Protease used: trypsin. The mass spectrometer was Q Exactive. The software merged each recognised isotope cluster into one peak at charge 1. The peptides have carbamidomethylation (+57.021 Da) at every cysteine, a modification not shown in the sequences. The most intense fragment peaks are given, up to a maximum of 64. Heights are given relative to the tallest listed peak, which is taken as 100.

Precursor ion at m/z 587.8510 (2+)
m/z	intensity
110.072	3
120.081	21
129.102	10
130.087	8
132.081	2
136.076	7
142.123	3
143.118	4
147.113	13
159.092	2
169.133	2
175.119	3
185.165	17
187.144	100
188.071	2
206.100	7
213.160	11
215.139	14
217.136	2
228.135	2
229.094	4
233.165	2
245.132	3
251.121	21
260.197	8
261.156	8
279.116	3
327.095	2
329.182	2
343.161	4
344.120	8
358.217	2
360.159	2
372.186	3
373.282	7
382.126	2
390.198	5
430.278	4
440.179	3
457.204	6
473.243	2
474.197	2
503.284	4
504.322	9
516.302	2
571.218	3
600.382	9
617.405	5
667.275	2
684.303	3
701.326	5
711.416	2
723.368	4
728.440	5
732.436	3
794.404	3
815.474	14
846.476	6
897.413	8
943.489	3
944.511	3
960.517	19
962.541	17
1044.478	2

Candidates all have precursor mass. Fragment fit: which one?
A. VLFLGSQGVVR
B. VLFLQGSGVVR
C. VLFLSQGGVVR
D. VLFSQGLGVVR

Best fit: D
Compare the matched b and y ions: 5 for A, 5 for B, 5 for C and 7 for D.

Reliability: 0.99
Marked peaks: y1 175.119 | y4 430.278 | y6 600.382 | y7 728.440 | y8 815.474 | y9 962.541 | b2 213.160 | y7-NH3 711.416 | a2 185.165 | internal-GLG 228.135 | immonium F 120.081